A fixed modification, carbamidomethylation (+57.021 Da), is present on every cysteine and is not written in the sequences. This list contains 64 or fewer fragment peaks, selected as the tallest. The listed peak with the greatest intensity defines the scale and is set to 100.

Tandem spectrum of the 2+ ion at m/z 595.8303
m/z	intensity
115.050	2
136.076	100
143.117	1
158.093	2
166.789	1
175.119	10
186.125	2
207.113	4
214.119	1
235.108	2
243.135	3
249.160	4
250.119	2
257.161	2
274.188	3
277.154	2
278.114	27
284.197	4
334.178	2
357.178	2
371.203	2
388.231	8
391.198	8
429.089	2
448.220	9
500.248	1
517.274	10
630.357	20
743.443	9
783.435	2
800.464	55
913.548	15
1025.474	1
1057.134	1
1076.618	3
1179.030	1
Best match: (carb)-AYLGLLENVR (confidence 99%)
PTMs: carbamylation on the N-terminus; Calculated monoisotopic mass: 1189.6455 Da; Mass error: +0.4 ppm; Matched intensity: 96%
Peak labels: 136.076 (imm. Y), 800.464 (y7), 278.114 (b2), 630.357 (y5), 913.548 (y8), 175.119 (y1), 517.274 (y4), 743.443 (y6), 448.220 (b4), 391.198 (b3), 388.231 (y3), 284.197 (int(LGL)), 249.160 (int(YL-28)), 243.135 (int(LE)), 274.188 (y2), 1076.618 (y9), 371.203 (y3-17), 334.178 (int(YLG)), 277.154 (int(YL)), 250.119 (a2), 257.161 (y2-17), 783.435 (y7-17), 158.093 (y1-17), 115.050 (b1), 186.125 (int(NV-28)), 357.178 (int(LEN)), 500.248 (y4-17), 214.119 (int(NV))

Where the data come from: Sample from Homo sapiens. Recorded for this sample: clinical group: histologically normal; time: adult; material: CD4+ T cells; extract: basic reversed-phase peptide fractionation; method: basic reversed-phase fractionation, LTQ Orbitrap Velos; fraction: 15. The fragmentation method was HCD.